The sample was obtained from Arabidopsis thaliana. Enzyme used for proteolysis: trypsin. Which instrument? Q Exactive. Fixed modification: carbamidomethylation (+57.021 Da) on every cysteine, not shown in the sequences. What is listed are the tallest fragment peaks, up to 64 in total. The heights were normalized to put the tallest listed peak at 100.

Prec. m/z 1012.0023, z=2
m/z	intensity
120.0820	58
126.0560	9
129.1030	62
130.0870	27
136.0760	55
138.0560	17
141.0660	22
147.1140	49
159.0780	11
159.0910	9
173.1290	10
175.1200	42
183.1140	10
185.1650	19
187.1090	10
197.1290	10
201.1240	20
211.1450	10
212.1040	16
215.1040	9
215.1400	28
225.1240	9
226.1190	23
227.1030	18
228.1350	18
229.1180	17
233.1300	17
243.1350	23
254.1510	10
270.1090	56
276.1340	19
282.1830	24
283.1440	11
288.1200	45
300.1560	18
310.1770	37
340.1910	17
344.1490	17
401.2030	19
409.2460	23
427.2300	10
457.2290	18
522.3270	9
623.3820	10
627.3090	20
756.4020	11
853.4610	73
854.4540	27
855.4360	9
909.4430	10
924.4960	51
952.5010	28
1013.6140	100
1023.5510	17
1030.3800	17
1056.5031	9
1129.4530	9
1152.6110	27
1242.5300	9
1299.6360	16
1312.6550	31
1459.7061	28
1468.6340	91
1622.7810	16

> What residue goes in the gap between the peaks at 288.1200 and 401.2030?
gap=113.0830; residue=leucine or isoleucine (L/I); residue mass=113.0841

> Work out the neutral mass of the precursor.
A neutral mass of 2021.990 Da follows from (m/z − 1.00728) × 2.

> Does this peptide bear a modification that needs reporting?
No, none.

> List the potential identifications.
GTELYFCSLSNQTIVYK, 99%

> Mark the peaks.
147.1140	y1
310.1770	y2
409.2460	y3
522.3270	y4
623.3820	y5
952.5010	y8
1152.6110	y10
1312.6550	y11
1459.7061	y12
1622.7810	y13
159.0780	b2
288.1200	b3
401.2030	b4
129.1030	y1-H2O
130.0870	y1-NH3
141.0660	b2-H2O
270.1090	b3-H2O
120.0820	F immonium
136.0760	Y immonium

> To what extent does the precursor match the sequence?
The deviation from the calculated m/z of 1011.9957 is +6.5 ppm.

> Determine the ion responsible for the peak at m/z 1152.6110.
That's y10 at m/z 1152.6110, in other words the last 10 residues (SLSNQTIVYK), charge 1+.

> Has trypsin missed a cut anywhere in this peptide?
No.